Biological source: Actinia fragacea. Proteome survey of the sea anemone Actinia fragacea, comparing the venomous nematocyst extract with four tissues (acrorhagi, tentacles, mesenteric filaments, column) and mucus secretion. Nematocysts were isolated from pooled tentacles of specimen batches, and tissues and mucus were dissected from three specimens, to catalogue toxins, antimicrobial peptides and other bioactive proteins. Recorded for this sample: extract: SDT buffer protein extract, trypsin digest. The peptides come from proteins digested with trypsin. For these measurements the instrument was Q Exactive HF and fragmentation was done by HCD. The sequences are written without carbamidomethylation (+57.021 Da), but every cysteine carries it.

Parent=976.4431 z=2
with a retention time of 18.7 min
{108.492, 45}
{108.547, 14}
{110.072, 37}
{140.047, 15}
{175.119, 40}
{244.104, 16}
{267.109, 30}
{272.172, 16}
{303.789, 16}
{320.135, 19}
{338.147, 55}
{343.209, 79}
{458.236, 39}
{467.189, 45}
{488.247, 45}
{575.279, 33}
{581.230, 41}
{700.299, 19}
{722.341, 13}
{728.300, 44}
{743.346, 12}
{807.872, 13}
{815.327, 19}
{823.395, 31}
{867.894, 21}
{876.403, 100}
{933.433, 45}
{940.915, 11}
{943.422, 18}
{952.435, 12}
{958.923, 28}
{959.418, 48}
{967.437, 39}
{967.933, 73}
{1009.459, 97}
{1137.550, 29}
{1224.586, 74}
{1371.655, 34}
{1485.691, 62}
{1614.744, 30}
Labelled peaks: 175.119 y1; 488.247 y4; 575.279 y5; 722.341 y6; 823.395 y7; 952.435 y8; 1009.459 y9; 1137.550 y10; 1224.586 y11; 1371.655 y12; 1485.691 y13; 743.346 y13++; 1614.744 y14; 807.872 y14++; 876.403 y15++; 940.915 y16++; 338.147 b3; 467.189 b4; 581.230 b5; 728.300 b6; 815.327 b7; 943.422 b8; 867.894 y15-NH3++; 320.135 b3-H2O; 967.437 prec-H2O++; 967.933 prec-NH3++; 267.109 internal-EH; 110.072 imm. H
Rank 1: AEHENFSKGETFSPSER
How sure: confident
Calculated mass: 1950.8708 Da
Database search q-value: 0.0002
Precursor neutral mass: 1950.872 Da
Order not fixed by the main ion series: P14-E16